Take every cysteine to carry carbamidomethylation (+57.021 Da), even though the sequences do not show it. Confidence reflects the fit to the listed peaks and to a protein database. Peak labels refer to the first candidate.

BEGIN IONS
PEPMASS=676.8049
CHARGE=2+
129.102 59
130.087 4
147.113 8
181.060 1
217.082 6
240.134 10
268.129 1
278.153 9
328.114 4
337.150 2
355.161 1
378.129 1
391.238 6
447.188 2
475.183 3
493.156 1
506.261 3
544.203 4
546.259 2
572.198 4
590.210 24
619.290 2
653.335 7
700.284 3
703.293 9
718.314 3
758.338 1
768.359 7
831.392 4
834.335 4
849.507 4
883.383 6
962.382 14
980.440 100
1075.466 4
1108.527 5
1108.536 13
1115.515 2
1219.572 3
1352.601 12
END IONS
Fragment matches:
147.113: y1
278.153: y2
391.238: y3
506.261: y4
653.335: y5
768.359: y6
883.383: y7
980.440: y8
1108.536: y9
619.290: y10^2+
700.284: b6
962.382: b8
1075.466: b9
129.102: y1-H2O
130.087: y1-NH3
546.259: y9-NH3^2+
1219.572: y10-H2O
355.161: b3-H2O
217.082: a2
1352.601: p
328.114: int. PDD
378.129: int. DDF
475.183: int. PDDF
493.156: int. DDFD
590.210: int. PDDFD
703.293: int. PDDFDI
Putative peptide: DEKPDDFDIMK
P(correct): 0.99
Theoretical neutral mass: 1351.5966 Da; Precursor error: -1.0 ppm; Intensity explained: 87%; Cleavages seen: 10 of 10; Species: Trichoplusia ni

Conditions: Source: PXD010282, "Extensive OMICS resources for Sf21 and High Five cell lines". Species in the dataset: Spodoptera frugiperda and Trichoplusia ni. Conditions of this sample: strain: High Five; material: cells; extract: tryptic peptides, high pH reversed-phase prefractionated; method: MaxQuant Andromeda peak list, HCD FTMS. The digest was prepared with trypsin. Charge deconvolution was applied to those fragments whose charge was readable.